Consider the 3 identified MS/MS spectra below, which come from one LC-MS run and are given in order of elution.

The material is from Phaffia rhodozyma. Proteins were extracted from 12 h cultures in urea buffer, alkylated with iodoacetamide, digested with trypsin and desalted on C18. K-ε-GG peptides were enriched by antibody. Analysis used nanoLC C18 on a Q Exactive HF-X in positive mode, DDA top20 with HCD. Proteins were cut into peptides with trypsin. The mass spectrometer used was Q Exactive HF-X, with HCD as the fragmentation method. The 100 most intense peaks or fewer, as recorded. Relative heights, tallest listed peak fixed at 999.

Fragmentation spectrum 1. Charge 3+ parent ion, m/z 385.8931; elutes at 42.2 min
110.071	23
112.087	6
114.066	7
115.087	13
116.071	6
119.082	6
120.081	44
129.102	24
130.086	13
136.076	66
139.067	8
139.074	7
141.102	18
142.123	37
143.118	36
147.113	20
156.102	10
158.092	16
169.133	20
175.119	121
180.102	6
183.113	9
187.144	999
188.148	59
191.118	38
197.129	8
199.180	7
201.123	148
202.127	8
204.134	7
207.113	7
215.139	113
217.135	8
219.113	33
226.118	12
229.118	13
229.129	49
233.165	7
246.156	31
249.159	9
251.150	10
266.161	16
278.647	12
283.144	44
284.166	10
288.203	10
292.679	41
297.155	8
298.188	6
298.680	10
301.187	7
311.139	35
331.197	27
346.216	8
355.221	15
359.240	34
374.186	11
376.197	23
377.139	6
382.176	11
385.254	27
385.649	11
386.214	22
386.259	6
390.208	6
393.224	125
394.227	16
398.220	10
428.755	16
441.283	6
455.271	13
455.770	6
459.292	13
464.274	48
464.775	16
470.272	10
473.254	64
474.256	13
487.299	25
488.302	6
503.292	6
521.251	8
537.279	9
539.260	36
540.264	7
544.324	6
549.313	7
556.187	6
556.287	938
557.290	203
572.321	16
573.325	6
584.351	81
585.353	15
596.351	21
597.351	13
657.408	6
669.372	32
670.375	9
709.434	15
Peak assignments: 175.119 y1 +R, 288.203 y2 +L, 359.240 y3 +A, 487.299 y4 +Q, 584.351 y5 +P, 292.679 y5 2+, 374.186 b2 +K(+114.04)M, 473.254 b3 +V, 572.321 b4 +V, 669.372 b5 +P, 158.092 y1-NH3, 470.272 y4-NH3, 284.166 y5-NH3 2+, 544.324 a4, 112.087 R-NH3 immonium, 474.256 b3 iso1, 488.302 y4 iso1, 573.325 b4 iso1, 585.353 y5 iso1, 670.375 b5 iso1
Matches:
- K(+114.04)MVVPQALR (90%)
Elemental formula: C50H90N16O13S
Monoisotopic mass: 1154.6594 Da
Error: -1.7 ppm
Intensity explained: 12%
Precursor neutral mass: 1154.657 Da
Order not shown by the fragments: K1-M2

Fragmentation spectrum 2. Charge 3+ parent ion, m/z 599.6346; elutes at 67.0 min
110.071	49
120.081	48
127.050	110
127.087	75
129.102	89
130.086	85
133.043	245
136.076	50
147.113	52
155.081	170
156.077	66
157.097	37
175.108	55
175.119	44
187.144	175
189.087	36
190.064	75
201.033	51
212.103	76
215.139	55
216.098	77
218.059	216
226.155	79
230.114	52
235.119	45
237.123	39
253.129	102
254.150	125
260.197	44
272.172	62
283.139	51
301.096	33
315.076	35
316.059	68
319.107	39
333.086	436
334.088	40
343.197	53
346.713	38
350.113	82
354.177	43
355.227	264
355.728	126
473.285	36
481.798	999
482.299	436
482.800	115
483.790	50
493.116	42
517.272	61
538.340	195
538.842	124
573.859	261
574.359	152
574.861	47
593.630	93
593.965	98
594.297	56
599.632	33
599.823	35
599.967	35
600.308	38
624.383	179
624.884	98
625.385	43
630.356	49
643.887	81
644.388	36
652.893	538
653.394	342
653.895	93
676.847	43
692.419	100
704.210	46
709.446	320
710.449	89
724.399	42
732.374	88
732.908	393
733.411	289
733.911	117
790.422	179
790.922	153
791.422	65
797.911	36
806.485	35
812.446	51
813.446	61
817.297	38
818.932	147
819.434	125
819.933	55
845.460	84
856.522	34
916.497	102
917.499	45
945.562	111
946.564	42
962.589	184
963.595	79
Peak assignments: 175.119 y1 +R, 272.172 y2 +P, 709.446 y6, 355.227 y6 2+, 962.589 y9 +PGV, 481.798 y9 2+, 538.340 y10 2+ +L, 573.859 y11 2+ +A, 624.383 y12 2+ +T, 652.893 y13 2+ +G, 732.908 y14 2+ +C(+57.02), 790.422 y15 2+ +D, 818.932 y16 2+ +G, 218.059 b2 +C(+57.02)G, 333.086 b3 +D, 493.116 b4 +C(+57.02), 692.419 y6-NH3, 346.713 y6-NH3 2+, 945.562 y9-NH3, 473.285 y9-NH3 2+, 643.887 y13-H2O 2+, 724.399 y14-NH3 2+, 315.076 b3-H2O, 704.210 b7-H2O, 817.297 b8-H2O, 133.043 a1, 190.064 a2, 593.630 precursor-H2O 3+, 599.632 precursor 3+, 129.102 int(GV-CO), 157.097 int(GV), 212.103 int(GTA-H2O), 230.114 int(GTA), 254.150 int(PGV), 301.096 int(C(+57.02)GT-H2O), 319.107 int(C(+57.02)GT), 343.197 int(GTAL), 334.088 b3 iso1, 355.728 y6 2+ iso1, 482.299 y9 2+ iso1, 482.800 y9 2+ iso2, 538.842 y10 2+ iso1, 574.359 y11 2+ iso1, 574.861 y11 2+ iso2, 593.965 precursor-H2O 3+ iso1, 594.297 precursor-H2O 3+ iso2, 599.967 precursor 3+ iso1, 624.884 y12 2+ iso1, 625.385 y12 2+ iso2, 644.388 y13-H2O 2+ iso1, 653.394 y13 2+ iso1, 653.895 y13 2+ iso2, 710.449 y6 iso1, 733.411 y14 2+ iso1, 733.911 y14 2+ iso2, 790.922 y15 2+ iso1, 791.422 y15 2+ iso2, 819.434 y16 2+ iso1, 819.933 y16 2+ iso2, 946.564 y9-NH3 iso1, 963.595 y9 iso1
Matches:
- C(+57.02)GDC(+57.02)GTALPGVPALRPR (99%)
Elemental formula: C74H125N25O23S2
Monoisotopic mass: 1795.8822 Da
Error: -0.1 ppm
Intensity explained: 78%
Precursor neutral mass: 1795.882 Da
Order not shown by the fragments: P9-V11, P12-R15
Probably mixed in: GPQAIDELDLK (2+, m/z 599.82): 147.113 y1, 155.081 b2, 260.197 y2, 283.139 b3, 354.177 b4, 732.374 y6, 845.460 y7, 916.497 y8

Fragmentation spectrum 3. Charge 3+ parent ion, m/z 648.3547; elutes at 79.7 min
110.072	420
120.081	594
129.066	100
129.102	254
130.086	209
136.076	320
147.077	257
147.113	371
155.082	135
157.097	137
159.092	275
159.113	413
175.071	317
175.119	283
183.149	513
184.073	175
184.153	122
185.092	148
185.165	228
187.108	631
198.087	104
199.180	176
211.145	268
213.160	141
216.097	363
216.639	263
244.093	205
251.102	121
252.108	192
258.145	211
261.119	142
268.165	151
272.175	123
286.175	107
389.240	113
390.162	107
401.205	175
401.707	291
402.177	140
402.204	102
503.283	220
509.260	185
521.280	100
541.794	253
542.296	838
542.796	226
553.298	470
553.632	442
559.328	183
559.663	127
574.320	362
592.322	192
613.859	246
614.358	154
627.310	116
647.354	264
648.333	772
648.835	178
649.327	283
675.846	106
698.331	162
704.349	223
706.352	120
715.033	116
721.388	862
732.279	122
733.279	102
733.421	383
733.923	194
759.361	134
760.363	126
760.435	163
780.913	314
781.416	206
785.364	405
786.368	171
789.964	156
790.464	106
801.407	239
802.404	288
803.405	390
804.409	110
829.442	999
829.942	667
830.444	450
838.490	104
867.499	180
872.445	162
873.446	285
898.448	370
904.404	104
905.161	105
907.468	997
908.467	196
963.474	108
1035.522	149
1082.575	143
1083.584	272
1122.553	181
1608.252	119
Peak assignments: 175.119 y1 +R, 698.331 y6, 785.364 y7 +S, 898.448 y8 +L, 1082.575 y10 +AI, 541.794 y10 2+, 675.846 y13 2+ +GPN, 780.913 y15 2+ +PL, 829.442 y16 2+ +P, 553.298 y16 3+, 187.108 b2 +SV, 286.175 b3 +V, 268.165 b3-H2O, 159.113 a2, 110.072 H immonium, 553.632 y16 3+ iso1, 781.416 y15 2+ iso1, 786.368 y7 iso1, 829.942 y16 2+ iso1, 830.444 y16 2+ iso2
Matches:
- SVVPPLGPNAILSASNHNR (99%)
Elemental formula: C84H139N27O26
Monoisotopic mass: 1942.0385 Da
Error: +2.0 ppm
Intensity explained: 28%
Precursor neutral mass: 1942.042 Da
Order not shown by the fragments: S1-V2, P5-L6, G7-N9, A10-I11, A14-N18